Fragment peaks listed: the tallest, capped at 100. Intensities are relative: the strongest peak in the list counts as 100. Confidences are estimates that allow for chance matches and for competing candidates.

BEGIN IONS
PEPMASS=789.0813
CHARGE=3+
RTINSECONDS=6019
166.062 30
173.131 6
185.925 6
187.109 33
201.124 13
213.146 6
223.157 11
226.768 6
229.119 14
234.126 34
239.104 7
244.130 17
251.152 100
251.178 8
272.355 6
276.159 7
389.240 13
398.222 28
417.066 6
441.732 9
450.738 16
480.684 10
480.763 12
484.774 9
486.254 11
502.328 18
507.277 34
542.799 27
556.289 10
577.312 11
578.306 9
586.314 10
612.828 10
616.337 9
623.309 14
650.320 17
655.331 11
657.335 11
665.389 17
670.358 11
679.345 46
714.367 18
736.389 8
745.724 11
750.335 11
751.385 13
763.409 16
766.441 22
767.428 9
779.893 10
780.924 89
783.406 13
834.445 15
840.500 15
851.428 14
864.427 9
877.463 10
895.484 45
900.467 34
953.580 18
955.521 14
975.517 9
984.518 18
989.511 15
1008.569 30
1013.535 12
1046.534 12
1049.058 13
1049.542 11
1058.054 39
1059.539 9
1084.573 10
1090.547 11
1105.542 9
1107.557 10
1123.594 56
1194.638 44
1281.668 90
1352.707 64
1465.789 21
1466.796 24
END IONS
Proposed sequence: IHFGTTGK[Carboxymethyl]LASADIETYLLEK - fair, 75%
Explained peaks: y_2 = 276.159; y_3 = 389.240; y_4 = 502.328; y_5 = 665.389; y_6 = 766.441; y_7 = 895.484; y_8 = 1008.569; y_9 = 1123.594; y_10 = 1194.638; y_11 = 1281.668; y_12 = 1352.707; y_13 = 1465.789; y_18++ = 984.518; y_19++ = 1058.054; b_2 = 251.152; b_3 = 398.222; b_5 = 556.289; b_6 = 657.335; b_7 = 714.367; b_8 = 900.467; b_8++ = 450.738; b_9 = 1013.535; b_9++ = 507.277; b_10 = 1084.573; b_10++ = 542.799; b_11++ = 586.314; b_13++ = 679.345; y_7-H2O = 877.463; y_18-H2O++ = 975.517; y_19-H2O++ = 1049.058; y_19-NH3++ = 1049.542; b_8-H2O++ = 441.732; b_11-H2O++ = 577.312; b_12-H2O++ = 612.828; a_2 = 223.157; prec-NH3+++ = 783.406; internal DI-CO = 201.124; internal DI = 229.119; internal GK[Carboxymethyl] = 244.130; y_13 M+1 = 1466.796

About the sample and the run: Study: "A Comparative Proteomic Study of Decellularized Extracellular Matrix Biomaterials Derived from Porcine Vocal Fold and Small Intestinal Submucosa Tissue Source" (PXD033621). The sample is from Sus scrofa. Sample conditions: material: vocal fold; treatment: decellularized. Proteolysis: trypsin. These spectra were measured on Orbitrap Fusion.